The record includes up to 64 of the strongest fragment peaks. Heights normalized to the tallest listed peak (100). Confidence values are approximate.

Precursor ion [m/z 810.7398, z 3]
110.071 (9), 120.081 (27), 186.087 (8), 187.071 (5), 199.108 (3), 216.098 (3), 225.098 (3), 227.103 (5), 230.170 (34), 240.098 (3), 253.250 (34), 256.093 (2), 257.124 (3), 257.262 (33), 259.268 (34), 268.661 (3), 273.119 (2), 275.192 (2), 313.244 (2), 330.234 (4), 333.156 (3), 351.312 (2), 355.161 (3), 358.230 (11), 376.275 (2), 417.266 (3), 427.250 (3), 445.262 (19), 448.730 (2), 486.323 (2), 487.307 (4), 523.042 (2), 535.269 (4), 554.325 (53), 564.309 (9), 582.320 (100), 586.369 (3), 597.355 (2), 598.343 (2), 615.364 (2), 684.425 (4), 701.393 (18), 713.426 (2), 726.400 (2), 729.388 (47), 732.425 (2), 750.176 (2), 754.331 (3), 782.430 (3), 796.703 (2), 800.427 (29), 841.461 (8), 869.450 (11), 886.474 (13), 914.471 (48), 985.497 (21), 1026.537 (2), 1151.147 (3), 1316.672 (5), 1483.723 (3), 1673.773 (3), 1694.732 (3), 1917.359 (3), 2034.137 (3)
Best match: (tmt)-QSHFANAEPEQK(tmt)EQGSQG
Assignment confidence: probable, 90%
Mods: a TMT 6/10/11-plex tag on the N-terminus and a TMT 6/10/11-plex tag on K12 | Molecular formula: C97[13C]8H162N28[15N]2O36 | Theoretical neutral mass: 2429.1977 Da | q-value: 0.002
Peak assignments: imm H (110.071), imm F (120.081), y2-18 (186.087), y2-17 (187.071), EP-28 internal (199.108), SQ internal (216.098), SH internal (225.098), EP internal (227.103), cleaved tag (230.170), ANA internal (257.124), y3-18 (273.119), a1 (330.234), FAN internal (333.156), PEQ internal (355.161), b1 (358.230), a2 (417.266), b2-18 (427.250), b2 (445.262), b6-18^2 (448.730), QK(tmt) internal (486.323), K(tmt)E internal (487.307), a3 (554.325), b3-18 (564.309), b3 (582.320), EQK(tmt)-18 internal (597.355), EQK(tmt) internal (615.364), a4 (701.393), b4 (729.388), b5 (800.427), PEQK(tmt)E internal (841.461), a6 (886.474), b6 (914.471), y10 (1316.672)

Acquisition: The sample was sourced from Lathyrus oleraceus subsp. oleraceus. Conditions of this sample: material: seed protein isolate. Enzymatic digestion was performed using trypsin. The measurements were made on Q Exactive.